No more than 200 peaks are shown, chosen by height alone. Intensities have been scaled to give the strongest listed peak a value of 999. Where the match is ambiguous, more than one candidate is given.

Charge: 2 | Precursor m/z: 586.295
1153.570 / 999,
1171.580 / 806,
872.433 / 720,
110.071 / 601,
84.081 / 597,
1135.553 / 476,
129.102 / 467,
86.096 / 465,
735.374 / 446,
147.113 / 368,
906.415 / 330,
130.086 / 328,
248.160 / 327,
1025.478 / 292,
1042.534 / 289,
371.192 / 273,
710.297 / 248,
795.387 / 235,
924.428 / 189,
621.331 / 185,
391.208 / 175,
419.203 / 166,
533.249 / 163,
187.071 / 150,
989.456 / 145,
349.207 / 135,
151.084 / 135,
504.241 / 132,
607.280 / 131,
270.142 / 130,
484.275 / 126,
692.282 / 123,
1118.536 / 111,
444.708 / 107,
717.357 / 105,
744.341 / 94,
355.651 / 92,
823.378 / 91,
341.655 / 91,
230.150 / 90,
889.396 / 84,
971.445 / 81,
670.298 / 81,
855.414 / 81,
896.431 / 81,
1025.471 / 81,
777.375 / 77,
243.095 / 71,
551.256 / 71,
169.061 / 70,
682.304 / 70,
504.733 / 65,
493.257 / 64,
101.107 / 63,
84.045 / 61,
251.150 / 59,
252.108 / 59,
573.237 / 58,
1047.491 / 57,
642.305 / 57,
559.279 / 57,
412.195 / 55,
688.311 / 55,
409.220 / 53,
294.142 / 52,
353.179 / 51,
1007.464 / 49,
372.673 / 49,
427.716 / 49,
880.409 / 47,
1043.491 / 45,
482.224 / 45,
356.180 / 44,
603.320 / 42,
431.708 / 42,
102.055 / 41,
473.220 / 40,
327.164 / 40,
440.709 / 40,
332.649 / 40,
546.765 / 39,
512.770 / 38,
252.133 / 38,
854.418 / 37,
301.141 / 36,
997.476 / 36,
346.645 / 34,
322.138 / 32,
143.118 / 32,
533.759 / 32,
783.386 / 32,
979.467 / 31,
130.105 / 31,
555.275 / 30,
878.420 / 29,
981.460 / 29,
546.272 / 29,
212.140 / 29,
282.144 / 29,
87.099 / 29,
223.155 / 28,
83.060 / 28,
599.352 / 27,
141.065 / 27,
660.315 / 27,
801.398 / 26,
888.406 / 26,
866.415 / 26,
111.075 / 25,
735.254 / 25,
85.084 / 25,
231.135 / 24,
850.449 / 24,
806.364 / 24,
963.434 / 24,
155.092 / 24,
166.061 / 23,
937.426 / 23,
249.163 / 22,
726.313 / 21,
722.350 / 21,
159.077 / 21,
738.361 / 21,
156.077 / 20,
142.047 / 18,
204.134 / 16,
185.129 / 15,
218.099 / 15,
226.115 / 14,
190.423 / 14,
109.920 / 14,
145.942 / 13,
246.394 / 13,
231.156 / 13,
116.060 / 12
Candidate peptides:
- KLM(ox)DLC(cam)FTK	99%
Mods: oxidation on M3 and carbamidomethylation on C6
Molecular formula: C51H86N12O15S2
Calculated monoisotopic mass: 1170.5777 Da
Backbone bonds with an ion: 5 of 8
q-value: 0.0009
Source protein: Sodium bicarbonate cotransporter 3 (Slc4a7, Q8BTY2)
Species: Mus musculus
Order taken from the database: L2-D4, L5-C6
Fragment matches:
147.113 y1 +K
248.160 y2 +T
1043.491 y8
504.241 b4
777.375 b6 +LC(cam)
924.428 b7 +F
1025.478 b8 +T
129.102 y1-H2O
130.086 y1-NH3
230.150 y2-H2O
231.135 y2-NH3
906.415 b7-H2O
1007.464 b8-H2O
504.733 b8-NH3++
101.107 a1
896.431 a7
1171.580 precursor
84.081 K-NH3 immonium
86.096 L/I immonium
85.084 K-NH3 immonium isotope
87.099 L/I immonium isotope
130.105 y1-H2O isotope
231.156 y2-H2O isotope
249.163 y2 isotope

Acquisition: The analysed material came from Mus musculus. Recorded for this sample: strain: C57BL/6J; material: testis; time: 8 weeks of age; extract: calmodulin immunoprecipitation eluate. Proteins were subjected to digestion with trypsin. Analysis was carried out on Q Exactive HF. Peaks come from MaxQuant's processed lists, in which most multiply charged fragments are given as 1+.